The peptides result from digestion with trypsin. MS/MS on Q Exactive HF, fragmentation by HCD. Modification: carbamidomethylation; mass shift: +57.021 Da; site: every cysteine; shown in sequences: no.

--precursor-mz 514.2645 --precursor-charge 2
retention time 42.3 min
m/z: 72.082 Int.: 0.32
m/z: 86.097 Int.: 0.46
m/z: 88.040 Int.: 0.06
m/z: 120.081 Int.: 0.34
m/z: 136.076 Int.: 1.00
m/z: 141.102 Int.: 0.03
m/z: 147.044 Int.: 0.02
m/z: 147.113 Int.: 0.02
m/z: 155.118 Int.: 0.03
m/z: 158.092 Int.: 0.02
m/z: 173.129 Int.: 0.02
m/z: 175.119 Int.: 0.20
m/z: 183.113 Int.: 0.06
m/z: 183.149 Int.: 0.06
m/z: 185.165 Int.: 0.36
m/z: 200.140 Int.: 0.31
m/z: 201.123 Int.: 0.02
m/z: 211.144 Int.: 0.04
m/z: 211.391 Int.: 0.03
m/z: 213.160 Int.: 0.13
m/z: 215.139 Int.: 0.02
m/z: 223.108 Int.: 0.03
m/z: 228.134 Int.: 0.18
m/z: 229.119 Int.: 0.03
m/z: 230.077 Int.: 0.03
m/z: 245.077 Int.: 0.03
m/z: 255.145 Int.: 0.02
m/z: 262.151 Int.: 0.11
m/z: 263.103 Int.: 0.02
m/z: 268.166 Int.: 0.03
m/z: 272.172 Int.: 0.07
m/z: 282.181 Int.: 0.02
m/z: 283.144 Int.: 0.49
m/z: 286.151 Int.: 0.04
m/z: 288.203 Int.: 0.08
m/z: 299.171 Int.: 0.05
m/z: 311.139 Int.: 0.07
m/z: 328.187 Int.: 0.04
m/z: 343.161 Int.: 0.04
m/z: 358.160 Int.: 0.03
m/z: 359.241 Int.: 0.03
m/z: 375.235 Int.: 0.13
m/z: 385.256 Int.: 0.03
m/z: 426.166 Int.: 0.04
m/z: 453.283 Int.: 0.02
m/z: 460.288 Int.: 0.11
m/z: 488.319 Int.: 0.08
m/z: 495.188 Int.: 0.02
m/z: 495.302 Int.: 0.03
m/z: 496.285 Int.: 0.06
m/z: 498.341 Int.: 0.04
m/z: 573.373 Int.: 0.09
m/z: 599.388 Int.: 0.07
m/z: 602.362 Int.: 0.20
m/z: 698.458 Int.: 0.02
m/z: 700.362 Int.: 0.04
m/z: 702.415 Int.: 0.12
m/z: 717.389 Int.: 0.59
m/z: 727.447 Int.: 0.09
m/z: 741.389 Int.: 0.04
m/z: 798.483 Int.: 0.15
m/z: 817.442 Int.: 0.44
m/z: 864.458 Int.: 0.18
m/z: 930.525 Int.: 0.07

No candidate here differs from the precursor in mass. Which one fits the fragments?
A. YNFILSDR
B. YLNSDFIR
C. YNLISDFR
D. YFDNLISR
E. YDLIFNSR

D: YFDNLISR. Matched b and y ions stand at 2 for A, 3 for B, 2 for C, 9 for D and 3 for E.

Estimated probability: 99%
Explained peaks:
136.076,immonium Y
717.389,y6
283.144,a2
86.097,immonium L/I
120.081,immonium F
200.140,int NL-28
602.362,y5
175.119,y1
864.458,y7
228.134,int NL
375.235,y3
262.151,y2
488.319,y4
311.139,b2
183.113,int IS-18
88.040,immonium D
343.161,int DNL
426.166,b3
700.362,y6-17
230.077,int DN
201.123,int IS
158.092,y1-17
173.129,int IS-28
263.103,int FD